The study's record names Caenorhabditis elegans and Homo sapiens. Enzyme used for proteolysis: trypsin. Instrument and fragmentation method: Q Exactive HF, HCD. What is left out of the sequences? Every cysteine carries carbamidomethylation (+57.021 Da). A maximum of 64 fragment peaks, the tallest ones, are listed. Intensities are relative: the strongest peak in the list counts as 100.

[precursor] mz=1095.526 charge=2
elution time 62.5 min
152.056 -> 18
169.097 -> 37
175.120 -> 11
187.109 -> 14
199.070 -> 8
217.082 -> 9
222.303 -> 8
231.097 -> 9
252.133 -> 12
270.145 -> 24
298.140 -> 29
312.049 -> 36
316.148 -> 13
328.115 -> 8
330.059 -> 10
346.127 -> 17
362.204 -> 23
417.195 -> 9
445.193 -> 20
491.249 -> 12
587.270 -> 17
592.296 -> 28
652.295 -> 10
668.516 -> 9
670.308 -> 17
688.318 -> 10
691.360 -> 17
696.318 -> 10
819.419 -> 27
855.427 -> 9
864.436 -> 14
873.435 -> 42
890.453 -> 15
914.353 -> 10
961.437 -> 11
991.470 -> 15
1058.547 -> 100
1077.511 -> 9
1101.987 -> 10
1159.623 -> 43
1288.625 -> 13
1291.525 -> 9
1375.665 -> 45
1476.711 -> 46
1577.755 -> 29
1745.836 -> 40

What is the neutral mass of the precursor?
A neutral mass of 2189.037 Da follows from (m/z − 1.00728) × 2.

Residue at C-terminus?
Lysine (K).

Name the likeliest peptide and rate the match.
VSEEPATTSETPAAQVTESQK
P(correct): 99%

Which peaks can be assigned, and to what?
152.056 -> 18 [none]
169.097 -> 37 [b2-H2O]
175.120 -> 11 [none]
187.109 -> 14 [b2]
199.070 -> 8 [int(SE-H2O)]
217.082 -> 9 [int(SE)]
222.303 -> 8 [none]
231.097 -> 9 [int(ET)]
252.133 -> 12 [int(PAT-H2O)]
270.145 -> 24 [int(PAT)]
298.140 -> 29 [b3-H2O]
312.049 -> 36 [none]
316.148 -> 13 [b3]
328.115 -> 8 [none]
330.059 -> 10 [none]
346.127 -> 17 [none]
362.204 -> 23 [y3]
417.195 -> 9 [a4]
445.193 -> 20 [b4]
491.249 -> 12 [y4]
587.270 -> 17 [none]
592.296 -> 28 [y5]
652.295 -> 10 [none]
668.516 -> 9 [none]
670.308 -> 17 [none]
688.318 -> 10 [none]
691.360 -> 17 [y6]
696.318 -> 10 [b7-H2O]
819.419 -> 27 [y7]
855.427 -> 9 [none]
864.436 -> 14 [y17-H2O++]
873.435 -> 42 [y17++]
890.453 -> 15 [y8]
914.353 -> 10 [none]
961.437 -> 11 [none]
991.470 -> 15 [none]
1058.547 -> 100 [y10]
1077.511 -> 9 [none]
1101.987 -> 10 [none]
1159.623 -> 43 [none]
1288.625 -> 13 [y12]
1291.525 -> 9 [none]
1375.665 -> 45 [y13]
1476.711 -> 46 [y14]
1577.755 -> 29 [y15]
1745.836 -> 40 [y17]

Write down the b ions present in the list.
b2, b3 and b4.

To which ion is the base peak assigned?
It is y10 at m/z 1058.547: the last 10 residues (PAAQVTESQK), charge 1+.